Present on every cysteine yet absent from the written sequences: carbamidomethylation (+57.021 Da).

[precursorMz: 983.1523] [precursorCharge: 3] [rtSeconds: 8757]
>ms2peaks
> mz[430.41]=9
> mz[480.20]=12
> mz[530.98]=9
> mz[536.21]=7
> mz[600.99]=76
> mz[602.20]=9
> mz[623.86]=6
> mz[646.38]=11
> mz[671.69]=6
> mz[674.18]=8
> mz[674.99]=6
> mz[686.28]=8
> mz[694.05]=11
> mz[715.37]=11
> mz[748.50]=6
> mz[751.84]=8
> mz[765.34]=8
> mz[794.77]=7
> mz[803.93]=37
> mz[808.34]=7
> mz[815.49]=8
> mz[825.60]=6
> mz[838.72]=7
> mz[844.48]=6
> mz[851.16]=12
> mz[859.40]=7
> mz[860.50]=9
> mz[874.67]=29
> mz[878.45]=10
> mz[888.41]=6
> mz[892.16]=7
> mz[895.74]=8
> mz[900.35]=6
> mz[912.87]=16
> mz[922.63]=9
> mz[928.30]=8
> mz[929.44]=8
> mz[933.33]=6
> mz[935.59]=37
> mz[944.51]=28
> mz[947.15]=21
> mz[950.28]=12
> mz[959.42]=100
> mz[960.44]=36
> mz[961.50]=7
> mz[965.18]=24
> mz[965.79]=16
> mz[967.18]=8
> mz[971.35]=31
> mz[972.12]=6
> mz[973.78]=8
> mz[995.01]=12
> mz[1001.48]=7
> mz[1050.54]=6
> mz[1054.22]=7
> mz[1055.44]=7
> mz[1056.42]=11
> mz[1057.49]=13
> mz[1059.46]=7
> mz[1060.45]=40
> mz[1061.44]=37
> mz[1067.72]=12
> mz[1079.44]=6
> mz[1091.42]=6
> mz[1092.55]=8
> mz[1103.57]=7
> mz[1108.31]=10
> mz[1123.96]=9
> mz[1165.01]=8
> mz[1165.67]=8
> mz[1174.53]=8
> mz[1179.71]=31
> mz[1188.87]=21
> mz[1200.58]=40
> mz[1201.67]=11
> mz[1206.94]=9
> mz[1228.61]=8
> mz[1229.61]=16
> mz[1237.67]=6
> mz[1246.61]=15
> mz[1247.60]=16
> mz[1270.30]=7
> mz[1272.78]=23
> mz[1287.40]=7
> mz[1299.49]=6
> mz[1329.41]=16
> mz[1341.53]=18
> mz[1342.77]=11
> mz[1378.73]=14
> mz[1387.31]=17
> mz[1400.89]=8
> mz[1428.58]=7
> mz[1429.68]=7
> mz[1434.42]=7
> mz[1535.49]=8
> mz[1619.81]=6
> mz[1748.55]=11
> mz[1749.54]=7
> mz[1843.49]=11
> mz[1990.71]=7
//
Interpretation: SGQISVNELQTALSN[Deamidated]GTWTPFNPETVR (strong)
Modified residues: deamidation on N15
Chemical formula: C128H199N35O45
Bonds covered: 15 of 26
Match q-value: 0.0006
Source protein: Programmed cell death protein 6 (CGI_10023297, K1QIZ7)
Position in protein: 38-64
Taxon: Magallana gigas
Observed mass: 2946.435 Da
Stretches of unproven order: S1-V6, N15-T17, P20-F21, P23-V26
Explained peaks:
| m/z | ion |
|---|---|
| 480.20 | y8++ |
| 530.98 | y9++ |
| 600.99 | y5 |
| 623.86 | y10++ |
| 686.28 | b7 |
| 715.37 | y6 |
| 794.77 | y14-H2O++ |
| 803.93 | y14++ |
| 815.49 | b8 |
| 844.48 | y7-H2O |
| 851.16 | b17++ or y15-H2O++ |
| 860.50 | y15++ |
| 895.74 | y16++ |
| 928.30 | b9 |
| 935.59 | b18-H2O++ |
| 944.51 | b18++ |
| 959.42 | y8 |
| 960.44 | y8 isotope |
| 995.01 | b19++ |
| 1001.48 | y18-H2O++ |
| 1056.42 | b10 |
| 1060.45 | y9 |
| 1165.01 | b22-H2O++ |
| 1174.53 | b22++ |
| 1179.71 | y21-H2O++ |
| 1188.87 | y21++ |
| 1200.58 | a12 |
| 1246.61 | y10 |
| 1272.78 | y23-H2O++ |
| 1341.53 | b13 |
| 1387.31 | b26++ |
| 1428.58 | b14 |
| 1429.68 | b14 isotope |

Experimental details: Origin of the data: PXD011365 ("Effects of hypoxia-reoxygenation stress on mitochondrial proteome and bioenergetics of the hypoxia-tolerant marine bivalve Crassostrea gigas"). Source organism: Magallana gigas. The sample: material: gill mitochondria; extract: phosphoprotein-enriched mitochondrial proteins. Proteolysis: trypsin. Fragmentation mode: CID. Low-resolution MS/MS; allow 0.5 m/z on fragment masses.